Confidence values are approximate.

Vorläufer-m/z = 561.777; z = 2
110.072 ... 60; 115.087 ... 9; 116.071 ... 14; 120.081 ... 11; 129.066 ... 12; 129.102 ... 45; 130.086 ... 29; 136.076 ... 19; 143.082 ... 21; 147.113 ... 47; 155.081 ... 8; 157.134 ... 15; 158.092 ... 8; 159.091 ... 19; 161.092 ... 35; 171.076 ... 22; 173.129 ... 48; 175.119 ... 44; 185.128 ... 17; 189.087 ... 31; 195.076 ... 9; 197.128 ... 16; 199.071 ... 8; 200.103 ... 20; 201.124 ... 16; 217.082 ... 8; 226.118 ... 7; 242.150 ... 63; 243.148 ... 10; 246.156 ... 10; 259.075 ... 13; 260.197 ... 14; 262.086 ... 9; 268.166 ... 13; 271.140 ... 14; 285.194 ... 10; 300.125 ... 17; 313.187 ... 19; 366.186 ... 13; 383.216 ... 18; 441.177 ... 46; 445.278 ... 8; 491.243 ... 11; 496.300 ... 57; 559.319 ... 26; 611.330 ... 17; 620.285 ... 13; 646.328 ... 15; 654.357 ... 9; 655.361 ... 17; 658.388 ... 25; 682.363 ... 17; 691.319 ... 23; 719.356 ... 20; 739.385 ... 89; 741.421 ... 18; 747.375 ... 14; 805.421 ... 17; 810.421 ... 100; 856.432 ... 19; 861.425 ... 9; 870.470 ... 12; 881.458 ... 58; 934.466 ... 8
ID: TSEM(ox)VNNAIK 99%
PTMs: oxidation on M4; Chemical formula: C45H79N13O18S; Monoisotopic mass: 1121.5387 Da; Cleavages seen: 7 of 9; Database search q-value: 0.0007; Protein: Late histone H1-like (LOC118278895, A0A9R0DHV2)
Fragment annotation: y1 +K = 147.113, y2 +I = 260.197, y4 +NA = 445.278, y5 +N = 559.319, y6 +V = 658.388, y7 +M(ox) = 805.421, y8 +E = 934.466, b2 +TS = 189.087, y1-H2O = 129.102, y1-NH3 = 130.086, y7-CH4SO = 741.421, y8-CH4SO = 870.470, b2-H2O = 171.076, a2 = 161.092

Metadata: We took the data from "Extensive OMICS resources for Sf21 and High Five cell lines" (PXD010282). Species in the dataset: Spodoptera frugiperda and Trichoplusia ni. Sample details: strain: Sf21; material: cells; extract: tryptic peptides, high pH reversed-phase prefractionated; method: MaxQuant Andromeda peak list, HCD FTMS. The peptides result from digestion with trypsin. Where isotope peaks gave a fragment's charge, it was converted to its singly charged m/z.